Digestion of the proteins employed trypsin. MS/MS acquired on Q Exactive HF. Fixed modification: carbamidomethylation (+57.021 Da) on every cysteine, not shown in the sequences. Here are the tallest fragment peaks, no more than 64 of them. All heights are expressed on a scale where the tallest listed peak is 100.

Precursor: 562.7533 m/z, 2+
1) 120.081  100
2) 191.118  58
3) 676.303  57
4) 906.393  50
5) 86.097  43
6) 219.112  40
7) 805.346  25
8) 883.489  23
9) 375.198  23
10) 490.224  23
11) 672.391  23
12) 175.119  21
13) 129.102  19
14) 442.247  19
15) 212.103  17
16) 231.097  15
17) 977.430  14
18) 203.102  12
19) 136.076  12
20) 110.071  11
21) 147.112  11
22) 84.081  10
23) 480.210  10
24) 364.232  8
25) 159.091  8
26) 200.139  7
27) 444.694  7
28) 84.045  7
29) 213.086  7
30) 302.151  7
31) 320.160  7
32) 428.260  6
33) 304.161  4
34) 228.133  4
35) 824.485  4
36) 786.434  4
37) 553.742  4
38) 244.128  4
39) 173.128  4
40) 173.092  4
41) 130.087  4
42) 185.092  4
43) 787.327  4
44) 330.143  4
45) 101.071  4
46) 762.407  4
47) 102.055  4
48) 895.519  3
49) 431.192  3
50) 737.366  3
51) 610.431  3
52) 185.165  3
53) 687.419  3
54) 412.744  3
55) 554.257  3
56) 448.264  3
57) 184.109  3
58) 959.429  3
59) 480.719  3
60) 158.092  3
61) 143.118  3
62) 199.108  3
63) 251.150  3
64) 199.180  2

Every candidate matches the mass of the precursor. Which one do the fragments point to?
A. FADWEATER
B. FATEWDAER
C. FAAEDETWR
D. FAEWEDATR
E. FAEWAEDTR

Chosen: B (FATEWDAER). Matches (b and y ions) = 5 for A, 10 for B, 4 for C, 4 for D and 4 for E.

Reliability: very strong, 99%
Labelled peaks: 175.119 is y(1) | 304.161 is y(2) | 375.198 is y(3) | 490.224 is y(4) | 676.303 is y(5) | 805.346 is y(6) | 906.393 is y(7) | 977.430 is y(8) | 219.112 is b(2) | 320.160 is b(3) | 158.092 is y(1)-NH3 | 330.143 is y(5)-NH3 2+ | 444.694 is y(7)-H2O 2+ | 480.210 is y(8)-H2O 2+ | 302.151 is b(3)-H2O | 431.192 is b(4)-H2O | 191.118 is a(2) | 553.742 is p-H2O 2+ | 173.092 is int. AT | 203.102 is int. TE-CO | 213.086 is int. TE-H2O | 231.097 is int. TE | 84.045 is immonium E-H2O | 102.055 is immonium E | 120.081 is immonium F | 159.091 is immonium W